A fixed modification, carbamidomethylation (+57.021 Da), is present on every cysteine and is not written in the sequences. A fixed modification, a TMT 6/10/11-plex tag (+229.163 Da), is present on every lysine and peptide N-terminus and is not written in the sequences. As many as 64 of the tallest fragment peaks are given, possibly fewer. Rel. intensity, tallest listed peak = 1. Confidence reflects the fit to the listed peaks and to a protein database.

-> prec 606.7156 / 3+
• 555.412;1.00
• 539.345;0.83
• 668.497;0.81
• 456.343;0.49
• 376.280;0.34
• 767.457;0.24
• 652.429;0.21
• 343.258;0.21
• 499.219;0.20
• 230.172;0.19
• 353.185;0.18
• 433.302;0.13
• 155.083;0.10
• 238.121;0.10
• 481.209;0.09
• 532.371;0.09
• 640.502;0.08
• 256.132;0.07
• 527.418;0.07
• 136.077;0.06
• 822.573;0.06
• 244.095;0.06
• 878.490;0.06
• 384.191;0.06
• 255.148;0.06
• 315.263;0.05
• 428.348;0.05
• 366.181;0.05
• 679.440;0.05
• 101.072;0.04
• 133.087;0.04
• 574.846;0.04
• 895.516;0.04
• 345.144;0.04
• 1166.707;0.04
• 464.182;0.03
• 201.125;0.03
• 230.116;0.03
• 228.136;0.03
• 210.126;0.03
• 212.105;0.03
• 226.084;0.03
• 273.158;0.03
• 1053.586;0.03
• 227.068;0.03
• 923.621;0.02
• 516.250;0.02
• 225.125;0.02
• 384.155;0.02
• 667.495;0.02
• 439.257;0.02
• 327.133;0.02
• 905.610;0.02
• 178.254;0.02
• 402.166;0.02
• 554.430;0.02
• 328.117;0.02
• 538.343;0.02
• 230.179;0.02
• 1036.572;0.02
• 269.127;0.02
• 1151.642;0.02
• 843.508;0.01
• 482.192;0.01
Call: LIVIPGTQDIYK (confidence 0.99)
Modified residues: only the fixed ones | Theoretical neutral mass: 1817.1068 Da | Error: +10.0 ppm | Share of listed intensity explained: 83% | Cleavages seen: 11 of 11 | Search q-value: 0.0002 | Protein: 3-isopropylmalate dehydratase large subunit (leuC, Q24XT4) | Position in protein: 327-338 | Neutral mass: 1817.125 Da
Annotated peaks:
- Imm-Q, 101.072
- Imm-Y, 136.077
- internal PG, 155.083
- internal TQ-H2O, 212.105
- internal TQ, 230.116
- intact tag, 230.172
- internal PGT-H2O, 238.121
- internal QD, 244.095
- internal PGT, 256.132
- a1, 315.263
- internal TQD-H2O, 327.133
- b1, 343.258
- internal TQD, 345.144
- y1, 376.280
- internal PGTQ, 384.191
- internal GTQD, 402.166
- a2, 428.348
- y5-H2O²⁺, 439.257
- b2, 456.343
- internal PGTQD, 499.219
- a3, 527.418
- y2, 539.345
- b3, 555.412
- a4, 640.502
- y3, 652.429
- b4, 668.497
- y4, 767.457
- b6, 822.573
- y5-NH3, 878.490
- y5, 895.516
- b7-H2O, 905.610
- b7, 923.621
- y7, 1053.586
- b9, 1166.707

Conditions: The sample comes from Desulfitobacterium hafniense DCB-2. The sample: strain: DCB-2; material: cells; extract: OFF-Gel peptide fraction; fraction: 07. Proteins were proteolysed with trypsin. Spectra were recorded on Orbitrap Fusion Lumos using HCD fragmentation.